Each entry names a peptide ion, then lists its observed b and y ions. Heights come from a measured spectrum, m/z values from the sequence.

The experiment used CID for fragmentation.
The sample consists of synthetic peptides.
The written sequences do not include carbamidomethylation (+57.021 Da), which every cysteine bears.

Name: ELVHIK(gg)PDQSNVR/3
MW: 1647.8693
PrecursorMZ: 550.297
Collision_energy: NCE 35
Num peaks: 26
175.119 2 y1
243.134 5 b2
274.187 2 y2
302.164 6 y5++
342.202 2 b3
388.230 7 y3
408.204 100 y7++
417.745 10 b6++
466.272 1 b7++
475.262 27 y4
479.261 3 b4
523.785 7 b8++
529.273 25 y8++
585.815 12 y9++
587.814 5 b9++
592.345 11 b5
603.321 30 y5
631.330 2 b10++
654.344 17 y10++
703.879 15 y11++
718.348 7 y6
737.886 2 b12++
760.421 1 y12++
815.401 78 y7
834.483 16 b6
1046.563 1 b8

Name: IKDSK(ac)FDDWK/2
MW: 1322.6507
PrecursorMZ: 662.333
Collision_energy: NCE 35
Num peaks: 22
242.186 10 b2
333.192 52 y2
357.213 12 b3
381.213 1 b6++
444.245 4 b4
448.219 31 y3
484.230 3 y7++
496.240 1 b8++
541.743 3 y8++
563.246 13 y4
589.280 5 b9++
605.791 47 y9++
614.351 16 b5
710.314 22 y5
761.419 9 b6
876.446 44 b7
880.420 11 y6
967.452 28 y7
991.473 91 b8
1082.479 100 y8
1177.552 27 b9
1210.574 1 y9

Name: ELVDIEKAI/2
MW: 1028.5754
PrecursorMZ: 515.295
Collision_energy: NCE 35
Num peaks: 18
203.139 18 y2
243.134 23 b2
331.234 38 y3
342.202 11 b3
394.232 30 y7++
414.229 11 b7++
449.748 72 b8++
450.774 22 y8++
457.229 11 b4
460.277 100 y4
570.313 16 b5
573.361 38 y5
688.388 90 y6
699.356 10 b6
787.456 52 y7
827.451 20 b7
898.488 68 b8
900.540 5 y8

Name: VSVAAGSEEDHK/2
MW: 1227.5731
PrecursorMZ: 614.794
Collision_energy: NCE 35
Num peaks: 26
187.108 3 b2
284.172 10 y2
286.176 6 b3
357.213 8 b4
399.199 4 y3
401.172 2 y7++
428.250 8 b5
436.691 8 y8++
472.209 24 y9++
485.272 3 b6
521.744 66 y10++
528.241 8 y4
541.741 1 b11++
565.260 34 y11++
572.304 2 b7
657.284 9 y5
701.346 2 b8
744.316 20 y6
801.337 100 y7
830.389 2 b9
872.374 72 y8
943.412 55 y9
945.416 11 b10
1042.480 7 y10
1082.475 11 b11
1129.512 2 y11

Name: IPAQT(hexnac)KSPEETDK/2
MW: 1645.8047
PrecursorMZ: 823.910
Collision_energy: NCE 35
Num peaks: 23
262.140 4 y2
363.187 19 y3
410.240 9 b4
492.230 27 y4
621.273 9 y5
642.820 3 b10++
683.323 13 y10++
693.343 5 b11++
718.325 33 y6
718.841 19 y11++
750.857 19 b12++
767.368 31 y12++
805.357 100 y7
929.494 3 b7
933.452 15 y8
1026.547 3 b8
1155.589 13 b9
1237.579 9 y9
1284.632 12 b10
1365.638 6 y10
1385.679 1 b11
1436.675 5 y11
1500.706 7 b12

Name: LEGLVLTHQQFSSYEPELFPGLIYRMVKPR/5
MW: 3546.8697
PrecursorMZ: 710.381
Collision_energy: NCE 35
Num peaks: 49
243.134 5 b2
300.155 2 b3
413.239 2 b4
443.932 19 y11+++
475.274 4 y7++
492.955 6 y12+++
496.282 2 b9++
512.308 5 b5
530.650 2 y13+++
531.816 2 y8++
560.311 4 b10++
573.664 2 y14+++
588.358 2 y9++
606.015 45 y15+++
616.868 7 y10++
625.392 6 b6
630.376 2 y5
633.846 5 b11++
649.029 10 y16+++
665.395 75 y11++
677.362 7 b12++
720.878 5 b13++
726.440 2 b7
732.394 6 y18+++
738.929 35 y12++
761.405 8 y19+++
786.477 4 y6
795.471 24 y13++
802.409 7 b14++
810.428 7 y20+++
853.114 10 y21+++
859.992 14 y14++
863.499 11 b8
866.931 19 b15++
895.800 6 y22+++
908.519 100 y15++
915.457 4 b16++
941.486 2 y23+++
949.540 4 y7
973.040 12 y16++
975.169 2 y24+++
979.978 23 b17++
991.557 2 b9
1017.188 2 b26+++
1036.520 13 b18++
1045.886 2 y26+++
1054.572 4 y17++
1110.055 2 b19++
1119.616 1 b10

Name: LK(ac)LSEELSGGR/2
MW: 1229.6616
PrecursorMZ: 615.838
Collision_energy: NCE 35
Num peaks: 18
232.140 1 y2
284.197 41 b2
289.162 7 y3
371.703 2 b6++
376.194 16 y4
397.281 24 b3
484.313 4 b4
489.278 9 y5
500.271 2 b9++
528.782 1 b10++
559.296 12 y10++
742.398 4 b6
747.363 10 y7
834.395 55 y8
855.482 7 b7
942.514 4 b8
947.479 100 y9
1056.557 1 b10

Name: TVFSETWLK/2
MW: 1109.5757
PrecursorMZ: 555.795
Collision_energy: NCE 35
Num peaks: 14
201.123 16 b2
260.197 2 y2
348.192 3 b3
435.224 2 b4
446.276 3 y3
455.737 15 y7++
505.271 2 y8++
547.324 50 y4
665.314 1 b6
676.366 3 y5
763.398 10 y6
851.393 2 b7
910.467 100 y7
964.477 3 b8

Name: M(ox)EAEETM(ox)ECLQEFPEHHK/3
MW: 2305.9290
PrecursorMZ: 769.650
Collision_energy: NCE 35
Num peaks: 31
275.640 2 y4++
277.085 5 b2
284.172 4 y2
324.167 4 y5++
348.122 5 b3
397.701 3 y6++
421.231 3 y3
477.165 4 b4
526.251 8 y8++
550.273 2 y4
582.793 10 y9++
606.208 5 b5
647.326 18 y5
662.809 10 y10++
707.255 8 b6
727.330 19 y11++
794.394 8 y6
800.848 8 y12++
851.372 15 y13++
854.291 2 b7
915.893 39 y14++
923.437 11 y7
980.414 60 y15++
983.333 6 b8
1012.390 5 b16++
1015.933 100 y16++
1051.496 4 y8
1080.919 26 b17++
1143.364 2 b9
1256.448 2 b10
1384.507 2 b11

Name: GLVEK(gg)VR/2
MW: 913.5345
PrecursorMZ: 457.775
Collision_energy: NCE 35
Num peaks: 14
171.113 11 b2
175.119 10 y1
270.181 15 b3
274.187 19 y2
323.188 1 y4++
370.719 3 b6++
372.722 100 y5++
399.224 7 b4
429.264 6 y6++
516.325 27 y3
641.362 13 b5
645.368 63 y4
740.430 15 b6
744.436 27 y5

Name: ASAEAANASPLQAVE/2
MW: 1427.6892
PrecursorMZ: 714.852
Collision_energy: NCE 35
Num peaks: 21
247.129 6 y2
318.166 6 y3
359.156 6 b4
430.193 6 b5
446.225 6 y4
501.230 31 b6
559.309 3 y5
615.273 14 b7
656.361 63 y6
686.310 100 b8
743.393 69 y7
773.342 37 b9
814.430 11 y8
870.395 6 b10
928.473 49 y9
983.479 11 b11
999.511 9 y10
1070.548 9 y11
1111.538 17 b12
1182.575 34 b13
1281.643 6 b14